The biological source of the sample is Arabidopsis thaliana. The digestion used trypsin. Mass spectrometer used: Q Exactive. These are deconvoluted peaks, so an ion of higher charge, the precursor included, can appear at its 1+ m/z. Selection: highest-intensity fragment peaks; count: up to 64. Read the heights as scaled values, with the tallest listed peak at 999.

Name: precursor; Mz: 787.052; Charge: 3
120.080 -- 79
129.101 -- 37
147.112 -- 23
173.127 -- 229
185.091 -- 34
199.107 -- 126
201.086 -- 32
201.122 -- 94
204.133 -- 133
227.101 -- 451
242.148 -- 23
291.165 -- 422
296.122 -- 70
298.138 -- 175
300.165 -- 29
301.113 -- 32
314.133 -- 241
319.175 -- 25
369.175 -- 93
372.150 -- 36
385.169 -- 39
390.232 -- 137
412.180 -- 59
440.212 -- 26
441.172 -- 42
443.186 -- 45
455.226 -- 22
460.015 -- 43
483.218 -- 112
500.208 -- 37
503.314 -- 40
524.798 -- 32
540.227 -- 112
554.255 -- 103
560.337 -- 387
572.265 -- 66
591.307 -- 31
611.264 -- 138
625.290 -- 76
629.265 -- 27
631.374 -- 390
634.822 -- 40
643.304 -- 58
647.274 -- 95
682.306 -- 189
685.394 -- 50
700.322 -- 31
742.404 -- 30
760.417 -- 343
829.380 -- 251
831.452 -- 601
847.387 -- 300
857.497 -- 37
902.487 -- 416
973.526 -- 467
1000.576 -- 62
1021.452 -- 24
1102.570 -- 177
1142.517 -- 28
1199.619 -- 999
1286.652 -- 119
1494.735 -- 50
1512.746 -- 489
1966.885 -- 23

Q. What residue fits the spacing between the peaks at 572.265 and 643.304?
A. They sit 71.039 apart, and that matches alanine (A) (residue mass 71.037).

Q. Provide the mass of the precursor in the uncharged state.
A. With 1.00728 as the proton mass, (m/z − 1.00728) × 3 = 2358.134 Da.

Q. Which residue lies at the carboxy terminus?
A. Residue: lysine (K).

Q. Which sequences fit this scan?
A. SIDGGAAAGFPESPEAAAEAGLVSGK
Confidence: 99%

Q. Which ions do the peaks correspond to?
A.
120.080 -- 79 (F immonium)
129.101 -- 37 (y1-H2O)
147.112 -- 23 (y1)
173.127 -- 229 (a2)
185.091 -- 34 (internal-SP)
199.107 -- 126 (internal-PE-CO)
201.086 -- 32 (internal-EA)
201.122 -- 94 (b2)
204.133 -- 133 (y2)
227.101 -- 451 (internal-PE)
242.148 -- 23 (internal-AGL)
291.165 -- 422 (y3)
296.122 -- 70 (internal-PES-H2O)
298.138 -- 175 (b3-H2O)
300.165 -- 29 (?)
301.113 -- 32 (internal-DGGA)
314.133 -- 241 (internal-PES)
319.175 -- 25 (?)
369.175 -- 93 (internal-PEAA)
372.150 -- 36 (?)
385.169 -- 39 (internal-SPEA)
390.232 -- 137 (y4)
412.180 -- 59 (b5-H2O)
440.212 -- 26 (internal-PEAAA)
441.172 -- 42 (?)
443.186 -- 45 (?)
455.226 -- 22 (?)
460.015 -- 43 (?)
483.218 -- 112 (b6-H2O)
500.208 -- 37 (?)
503.314 -- 40 (y5)
524.798 -- 32 (?)
540.227 -- 112 (internal-PESPE)
554.255 -- 103 (b7-H2O)
560.337 -- 387 (y6)
572.265 -- 66 (b7)
591.307 -- 31 (y13-H2O++)
611.264 -- 138 (internal-PESPEA)
625.290 -- 76 (b8-H2O)
629.265 -- 27 (?)
631.374 -- 390 (y7)
634.822 -- 40 (y14-H2O++)
643.304 -- 58 (b8)
647.274 -- 95 (?)
682.306 -- 189 (b9-H2O)
685.394 -- 50 (?)
700.322 -- 31 (b9)
742.404 -- 30 (y8-H2O)
760.417 -- 343 (y8)
829.380 -- 251 (b10-H2O)
831.452 -- 601 (y9)
847.387 -- 300 (b10)
857.497 -- 37 (?)
902.487 -- 416 (y10)
973.526 -- 467 (y11)
1000.576 -- 62 (?)
1021.452 -- 24 (?)
1102.570 -- 177 (y12)
1142.517 -- 28 (?)
1199.619 -- 999 (y13)
1286.652 -- 119 (y14)
1494.735 -- 50 (y16-H2O)
1512.746 -- 489 (y16)
1966.885 -- 23 (?)

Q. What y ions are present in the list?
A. y1, y2, y3, y4, y5, y6, y7, y8, y9, y10, y11, y12, y13, y14 and y16.

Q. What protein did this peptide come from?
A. Phospholipase D alpha 1 (PLDALPHA1, Q38882), residues 469 to 494 (shared; other genes: 2).

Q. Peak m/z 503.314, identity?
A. The ion at m/z 503.314 is y5, corresponding to the last 5 residues (LVSGK), charge 1+.